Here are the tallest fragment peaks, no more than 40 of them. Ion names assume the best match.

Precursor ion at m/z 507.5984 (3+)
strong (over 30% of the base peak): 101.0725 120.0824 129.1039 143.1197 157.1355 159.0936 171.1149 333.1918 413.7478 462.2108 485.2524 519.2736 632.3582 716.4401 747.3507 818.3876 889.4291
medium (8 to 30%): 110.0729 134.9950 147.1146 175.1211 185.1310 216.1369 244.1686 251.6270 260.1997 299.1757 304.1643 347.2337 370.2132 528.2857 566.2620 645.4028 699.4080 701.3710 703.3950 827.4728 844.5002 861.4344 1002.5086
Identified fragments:
- 175.12: y1
- 333.19: y3
- 519.27: y4
- 632.36: y5
- 703.40: y6
- 485.25: b4
- 747.35: b6
- 818.39: b7
- 889.43: b8
- 1002.51: b9
- 251.63: y4-NH3^2
- 861.43: a8
- 157.14: AL-CO internal
- 185.13: AL internal
- 101.07: imm Q
- 120.08: imm F
- 159.09: imm W
Interpretation: RAQEFDAALWGTR
Posterior probability: 99%
Precursor mass error: +13.3 ppm
Intensity explained: 51%
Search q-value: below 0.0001
Looks chimeric with: GLQAANISKL (2+, m/z 507.81): b2 171.11, y2 260.20, b3 299.18, y3 347.23, b4 370.21, y6 645.40, y7 716.44, y8 844.50

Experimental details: The sample: material: bacterial cells; medium: meat simulation medium; time: exponential growth phase. Proteolysis was carried out with trypsin. Acquisition: HCD on Q Exactive HF-X.